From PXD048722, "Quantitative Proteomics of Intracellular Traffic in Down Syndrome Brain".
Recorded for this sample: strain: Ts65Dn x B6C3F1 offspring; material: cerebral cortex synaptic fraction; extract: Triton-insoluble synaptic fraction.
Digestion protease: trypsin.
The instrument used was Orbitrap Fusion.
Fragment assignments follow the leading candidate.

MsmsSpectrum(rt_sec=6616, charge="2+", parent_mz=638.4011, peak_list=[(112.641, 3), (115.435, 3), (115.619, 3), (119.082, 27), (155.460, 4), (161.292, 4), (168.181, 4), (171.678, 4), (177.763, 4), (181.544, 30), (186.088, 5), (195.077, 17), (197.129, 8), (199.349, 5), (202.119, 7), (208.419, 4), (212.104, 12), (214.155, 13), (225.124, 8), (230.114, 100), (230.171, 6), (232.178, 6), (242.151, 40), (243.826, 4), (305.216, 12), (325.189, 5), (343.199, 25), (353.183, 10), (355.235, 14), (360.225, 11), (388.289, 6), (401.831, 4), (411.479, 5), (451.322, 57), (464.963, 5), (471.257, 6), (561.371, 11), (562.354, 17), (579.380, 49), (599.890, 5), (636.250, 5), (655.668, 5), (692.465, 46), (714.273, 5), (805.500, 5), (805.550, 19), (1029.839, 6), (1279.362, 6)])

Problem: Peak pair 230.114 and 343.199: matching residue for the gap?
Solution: The peaks are 113.085 apart, matching leucine or isoleucine (L/I) with residue mass 113.084.

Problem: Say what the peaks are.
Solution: {"451.322": "y1", "579.380": "y2", "692.465": "y3", "805.550": "y4", "230.114": "b2", "343.199": "b3", "471.257": "b4", "561.371": "y2-18", "562.354": "y2-17", "212.104": "b2-18", "325.189": "b3-18", "202.119": "a2", "214.155": "internal QL-28", "242.151": "internal QL", "355.235": "internal LQL", "305.216": "intact tag"}

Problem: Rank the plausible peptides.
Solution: TQLQLLQK[TMTpro], almost certain

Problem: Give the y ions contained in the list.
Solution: y1, y2, y3 and y4.

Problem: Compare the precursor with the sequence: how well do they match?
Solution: The calculated m/z equals 638.4014; accordingly, the error equals -0.5 ppm.